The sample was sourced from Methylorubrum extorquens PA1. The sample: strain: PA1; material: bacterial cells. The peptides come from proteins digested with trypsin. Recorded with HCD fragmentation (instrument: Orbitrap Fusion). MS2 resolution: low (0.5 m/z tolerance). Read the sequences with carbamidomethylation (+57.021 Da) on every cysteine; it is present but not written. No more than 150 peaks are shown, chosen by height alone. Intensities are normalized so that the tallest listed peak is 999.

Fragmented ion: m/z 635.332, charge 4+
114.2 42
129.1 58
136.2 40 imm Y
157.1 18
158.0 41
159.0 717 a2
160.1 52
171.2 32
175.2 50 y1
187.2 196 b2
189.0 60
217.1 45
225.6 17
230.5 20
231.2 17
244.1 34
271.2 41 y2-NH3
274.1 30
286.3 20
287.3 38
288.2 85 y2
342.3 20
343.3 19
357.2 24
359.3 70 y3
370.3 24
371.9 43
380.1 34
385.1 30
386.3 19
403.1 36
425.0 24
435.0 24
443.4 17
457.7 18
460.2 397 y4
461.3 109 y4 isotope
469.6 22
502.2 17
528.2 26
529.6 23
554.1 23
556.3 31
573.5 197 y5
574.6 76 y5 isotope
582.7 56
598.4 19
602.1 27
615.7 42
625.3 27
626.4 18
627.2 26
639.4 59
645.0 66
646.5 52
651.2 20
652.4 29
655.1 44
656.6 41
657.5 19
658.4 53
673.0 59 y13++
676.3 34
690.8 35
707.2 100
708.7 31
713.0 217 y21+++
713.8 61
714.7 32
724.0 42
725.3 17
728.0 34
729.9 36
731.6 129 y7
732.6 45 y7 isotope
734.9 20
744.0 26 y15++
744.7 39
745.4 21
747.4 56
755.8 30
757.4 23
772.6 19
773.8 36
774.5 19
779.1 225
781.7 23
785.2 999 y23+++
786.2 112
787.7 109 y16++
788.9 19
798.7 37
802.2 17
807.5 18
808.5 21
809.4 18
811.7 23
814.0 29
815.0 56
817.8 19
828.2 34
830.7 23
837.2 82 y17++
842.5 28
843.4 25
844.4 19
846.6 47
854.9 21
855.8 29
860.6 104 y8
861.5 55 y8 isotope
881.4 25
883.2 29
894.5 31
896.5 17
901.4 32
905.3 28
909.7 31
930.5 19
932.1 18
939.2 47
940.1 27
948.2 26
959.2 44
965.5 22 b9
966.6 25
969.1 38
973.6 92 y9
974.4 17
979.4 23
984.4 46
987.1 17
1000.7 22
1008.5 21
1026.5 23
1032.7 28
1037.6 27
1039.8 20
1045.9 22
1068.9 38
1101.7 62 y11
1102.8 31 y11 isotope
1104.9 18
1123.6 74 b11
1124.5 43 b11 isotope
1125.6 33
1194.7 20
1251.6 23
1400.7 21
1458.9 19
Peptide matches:
  SVSEYGDKVSAADKGAIESAITALR, probability 99%
PTMs: none
Molecular formula: C108H180N30O40
Monoisotopic mass: 2537.2973 Da
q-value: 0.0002
Protein: Chaperone protein DnaK (dnaK, A9W6R7)
Residues: 544-568
Species: Methylorubrum extorquens